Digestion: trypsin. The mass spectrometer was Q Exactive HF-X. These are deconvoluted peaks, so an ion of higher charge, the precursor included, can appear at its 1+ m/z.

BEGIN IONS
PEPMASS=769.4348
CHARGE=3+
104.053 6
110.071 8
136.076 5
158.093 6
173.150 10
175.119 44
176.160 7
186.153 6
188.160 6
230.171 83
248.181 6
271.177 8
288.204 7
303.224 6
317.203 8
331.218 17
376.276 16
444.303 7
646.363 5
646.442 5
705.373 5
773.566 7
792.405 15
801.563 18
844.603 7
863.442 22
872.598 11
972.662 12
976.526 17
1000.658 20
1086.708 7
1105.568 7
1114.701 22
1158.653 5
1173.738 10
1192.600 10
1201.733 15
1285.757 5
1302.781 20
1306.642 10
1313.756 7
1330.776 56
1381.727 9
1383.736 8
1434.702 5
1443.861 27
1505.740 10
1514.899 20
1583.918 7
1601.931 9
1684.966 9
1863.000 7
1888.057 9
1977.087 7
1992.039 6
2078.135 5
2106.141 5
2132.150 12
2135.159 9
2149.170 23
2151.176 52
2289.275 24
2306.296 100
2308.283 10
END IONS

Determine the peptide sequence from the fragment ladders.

At charge 3+, a precursor m/z of 769.4348 gives a neutral mass of 2305.283 Da.

In the y series, reading runs from the C-terminus and begins at water plus a proton (19.018):
y1 175.119: +156.101 = R
y2 288.204: +113.085 = L/I
y? 705.373: +417.169 = a gap that this step does not resolve
y? 792.405: +87.032 = S
y? 863.442: +71.037 = A
y? 976.526: +113.084 = L/I
y? 1105.568: +129.042 = E
y? 1192.600: +87.032 = S
y? 1306.642: +114.042 = N
y? 1434.702: +128.060 = Q
y? 1505.740: +71.038 = A
y? 1863.000: +357.260 = K(+229.16)
Intact peptide (MH+) less the final y ion: 443.29 = a gap that could be L/I + T, after taking off the terminal +229.16

Series: b; read from: N-terminus; start: a proton (1.007):
b1 331.218: +330.211 = T with the terminal +229.16
b2 444.303: +113.085 = L/I
b3 801.563: +357.260 = K(+229.16)
b4 872.598: +71.035 = A
b5 1000.658: +128.060 = Q
b6 1114.701: +114.043 = N
b7 1201.733: +87.032 = S
b8 1330.776: +129.043 = E
b9 1443.861: +113.085 = L/I
b10 1514.899: +71.038 = A
b11 1601.931: +87.032 = S
b? 1888.057: +286.126 = a gap that this step does not resolve
Subtract the last b ion from the whole peptide (MH+, less water): 400.22 = a gap that this step does not resolve

Between the cleavages of b 1888.057 and y 288.204, by the precursor mass: 131.04 = M

That gives [+229.1629]-TLK[+229.1629]AQNSELAS<gap 286.126>MLR; these steps do not settle the rest. Read L as L or I.

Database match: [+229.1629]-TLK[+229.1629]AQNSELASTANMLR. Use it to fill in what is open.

286.126 = TAN (calculated 286.128)
Its calculated mass is 2305.283 Da, and the precursor gives 2305.283.

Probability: 0.99
Ion assignments: [(175.119, "y1 +R"), (288.204, "y2 +L"), (705.373, "y6"), (792.405, "y7 +S"), (863.442, "y8 +A"), (976.526, "y9 +L"), (1105.568, "y10 +E"), (1192.600, "y11 +S"), (1306.642, "y12 +N"), (1434.702, "y13 +Q"), (1505.740, "y14 +A"), (1863.000, "y15 +K[+229.1629]"), (331.218, "b1 +[+229.1629]-T"), (444.303, "b2 +L"), (801.563, "b3 +K[+229.1629]"), (872.598, "b4 +A"), (1000.658, "b5 +Q"), (1114.701, "b6 +N"), (1201.733, "b7 +S"), (1330.776, "b8 +E"), (1443.861, "b9 +L"), (1514.899, "b10 +A"), (1601.931, "b11 +S"), (1888.057, "b14 +TAN"), (158.093, "y1-NH3"), (271.177, "y2-NH3"), (1313.756, "b8-NH3"), (1583.918, "b11-H2O"), (1684.966, "b12-H2O"), (303.224, "a1"), (773.566, "a3"), (844.603, "a4"), (972.662, "a5"), (1086.708, "a6"), (1173.738, "a7"), (1302.781, "a8"), (2306.296, "parent"), (104.053, "imm(M)"), (230.171, "whole tag")]